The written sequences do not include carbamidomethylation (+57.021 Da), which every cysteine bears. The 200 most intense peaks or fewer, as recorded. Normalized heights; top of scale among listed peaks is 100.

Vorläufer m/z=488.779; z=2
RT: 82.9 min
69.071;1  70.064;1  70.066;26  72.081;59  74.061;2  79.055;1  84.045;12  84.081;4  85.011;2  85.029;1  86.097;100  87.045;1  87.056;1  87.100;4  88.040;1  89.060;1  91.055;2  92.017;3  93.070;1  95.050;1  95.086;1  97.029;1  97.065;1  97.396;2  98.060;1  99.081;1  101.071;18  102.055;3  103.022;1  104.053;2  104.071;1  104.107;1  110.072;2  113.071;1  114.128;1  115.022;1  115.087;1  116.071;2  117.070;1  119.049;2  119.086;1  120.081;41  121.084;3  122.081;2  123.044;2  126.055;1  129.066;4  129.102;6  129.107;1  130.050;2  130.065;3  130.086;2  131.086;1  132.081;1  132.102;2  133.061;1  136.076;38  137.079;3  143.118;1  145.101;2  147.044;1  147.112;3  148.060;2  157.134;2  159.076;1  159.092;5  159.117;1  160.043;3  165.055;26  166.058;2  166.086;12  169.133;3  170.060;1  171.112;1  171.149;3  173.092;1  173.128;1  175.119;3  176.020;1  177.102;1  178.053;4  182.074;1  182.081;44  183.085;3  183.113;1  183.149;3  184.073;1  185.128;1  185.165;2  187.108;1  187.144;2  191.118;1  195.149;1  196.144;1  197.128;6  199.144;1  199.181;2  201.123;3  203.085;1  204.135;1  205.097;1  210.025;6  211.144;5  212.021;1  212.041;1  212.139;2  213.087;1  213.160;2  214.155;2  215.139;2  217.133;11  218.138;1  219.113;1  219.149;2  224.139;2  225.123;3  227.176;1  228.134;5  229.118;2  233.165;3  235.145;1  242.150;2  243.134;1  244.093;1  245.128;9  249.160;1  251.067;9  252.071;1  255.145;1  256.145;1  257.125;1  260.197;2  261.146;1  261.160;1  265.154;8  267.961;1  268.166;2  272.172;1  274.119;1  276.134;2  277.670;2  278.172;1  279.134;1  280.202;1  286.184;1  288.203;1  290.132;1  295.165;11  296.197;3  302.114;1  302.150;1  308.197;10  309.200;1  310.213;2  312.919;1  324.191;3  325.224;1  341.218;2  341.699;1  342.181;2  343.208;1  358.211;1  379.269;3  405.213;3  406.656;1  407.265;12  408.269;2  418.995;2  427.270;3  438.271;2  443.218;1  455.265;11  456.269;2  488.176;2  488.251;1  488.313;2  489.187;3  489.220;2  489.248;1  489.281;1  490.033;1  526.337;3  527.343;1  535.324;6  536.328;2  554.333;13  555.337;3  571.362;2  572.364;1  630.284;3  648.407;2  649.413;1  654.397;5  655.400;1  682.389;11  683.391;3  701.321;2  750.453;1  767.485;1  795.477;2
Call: FPPLVQLY (firm, 98%)
Molecular formula: C50H73N9O11
Calculated monoisotopic mass: 975.5430 Da
Protein: Glutathione S-transferase (PLOB_00001231, A0ABN8Q1B5)
Protein positions: 184-191
Measured neutral mass: 975.543 Da
Specificity: one end was not made by the enzyme
Residues whose order the peaks leave open: F1-P2
Interpreted peaks: {"70.066": "imm P", "72.081": "imm V", "84.045": "imm Q-NH3", "86.097": "imm L/I", "87.100": "imm L/I isotope", "101.071": "imm Q", "120.081": "imm F", "121.084": "imm F isotope", "136.076": "imm Y", "137.079": "imm Y isotope", "182.081": "y1+", "183.085": "y1+ isotope", "183.149": "int PL-CO", "185.165": "int LV-CO", "211.144": "int PL", "213.160": "int LV", "214.155": "int QL-CO", "217.133": "a2+", "218.138": "a2+ isotope", "228.134": "int VQ", "242.150": "int QL", "245.128": "b2+", "295.165": "y2+", "308.197": "int PPL", "309.200": "int PPL isotope", "310.213": "int PLV", "341.218": "int LVQ", "342.181": "b3+", "405.213": "y3-H2O+", "407.265": "int PPLV", "408.269": "int PPLV isotope", "427.270": "a4+", "438.271": "int PLVQ", "455.265": "b4+", "456.269": "b4+ isotope", "526.337": "a5+", "527.343": "a5+ isotope", "535.324": "int PPLVQ", "536.328": "int PPLVQ isotope", "554.333": "b5+", "555.337": "b5+ isotope", "648.407": "int PPLVQL", "649.413": "int PPLVQL isotope", "654.397": "a6+", "655.400": "a6+ isotope", "682.389": "b6+", "683.391": "b6+ isotope", "767.485": "a7+", "795.477": "b7+"}

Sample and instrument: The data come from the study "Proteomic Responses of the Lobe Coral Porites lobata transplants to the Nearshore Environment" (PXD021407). The specimen is from Porites lobata. Conditions of this sample: material: coral fragment; extract: host S9 post-mitochondrial protein fraction, tryptic digest. Cleaved with trypsin. Instrument = Q Exactive; fragmentation = HCD.